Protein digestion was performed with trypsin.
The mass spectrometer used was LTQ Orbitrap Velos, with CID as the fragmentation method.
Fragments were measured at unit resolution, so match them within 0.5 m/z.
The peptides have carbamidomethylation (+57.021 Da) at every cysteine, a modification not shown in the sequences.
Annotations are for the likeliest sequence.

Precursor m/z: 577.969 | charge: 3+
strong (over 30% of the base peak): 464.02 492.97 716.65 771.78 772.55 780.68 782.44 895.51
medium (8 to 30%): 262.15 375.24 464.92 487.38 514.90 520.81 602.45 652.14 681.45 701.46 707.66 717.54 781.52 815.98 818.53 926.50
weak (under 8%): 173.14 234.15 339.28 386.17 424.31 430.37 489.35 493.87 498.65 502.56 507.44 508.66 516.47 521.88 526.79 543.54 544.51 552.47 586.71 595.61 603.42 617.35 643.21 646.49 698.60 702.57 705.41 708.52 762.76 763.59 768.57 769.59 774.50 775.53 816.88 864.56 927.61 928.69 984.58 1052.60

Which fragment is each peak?
- 487.38: y5
- 602.45: y6 +D
- 701.46: y7 +V
- 864.56: y8 +Y
- 1052.60: y10 +TS
- 526.79: y10^2+
- 595.61: y11^2+ +H
- 652.14: y12^2+ +I
- 716.65: y13^2+ +E
- 780.68: y14^2+ +Q
- 520.81: y14^3+
- 815.98: y15^2+ +A
- 173.14: b2 +TA
- 430.37: b4 +QE
- 516.47: b9^2+
- 707.66: y13-H2O^2+
- 603.42: y6 iso1
- 702.57: y7 iso1

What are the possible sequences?
TAQEIHTSYVDAGIVK [firm]

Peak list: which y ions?
y5, y6, y7, y8, y10, y11, y12, y13, y14 and y15.